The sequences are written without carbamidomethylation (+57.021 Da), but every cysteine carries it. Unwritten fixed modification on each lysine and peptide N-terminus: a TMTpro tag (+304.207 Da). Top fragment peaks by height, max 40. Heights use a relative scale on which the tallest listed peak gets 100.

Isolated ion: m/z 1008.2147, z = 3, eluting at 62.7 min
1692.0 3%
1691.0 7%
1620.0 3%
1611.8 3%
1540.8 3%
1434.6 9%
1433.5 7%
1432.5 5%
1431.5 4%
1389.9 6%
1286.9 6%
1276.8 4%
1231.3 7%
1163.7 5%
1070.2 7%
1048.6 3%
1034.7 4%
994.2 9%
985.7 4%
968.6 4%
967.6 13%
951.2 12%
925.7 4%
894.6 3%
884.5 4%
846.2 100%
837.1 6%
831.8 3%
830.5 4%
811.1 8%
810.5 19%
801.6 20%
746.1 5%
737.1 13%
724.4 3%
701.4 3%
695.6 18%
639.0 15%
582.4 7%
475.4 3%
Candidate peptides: {"QEPGSNEEIKEFAAGYNVK": "very likely, 90%"}
PTMs: only the fixed ones; Formula: C116[13C]21H215N27[15N]6O42; Calculated monoisotopic mass: 3021.6229 Da; Error: -0.2 ppm; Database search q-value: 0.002; From protein: Phospholipid hydroperoxide glutathione peroxidase GPX4 (GPX4, P36969); Position in protein: 108-126; Protein's organism: Homo sapiens; Neutral mass: 3021.622 Da; Residues the ladder does not order: Q1-E2, P3-E11, F12-A13, G15-K19
Fragment annotation:
- y4-NH3+, 810.5
- y5+, 884.5
- b11++, 925.7
- b13++, 1034.7
- b14++, 1070.2
- y17++, 1231.3

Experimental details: The analysed material came from Homo sapiens. Enzymatic digestion was performed using trypsin. MS/MS on Orbitrap Eclipse, fragmentation by CID. Fragment tolerance: 0.5 m/z.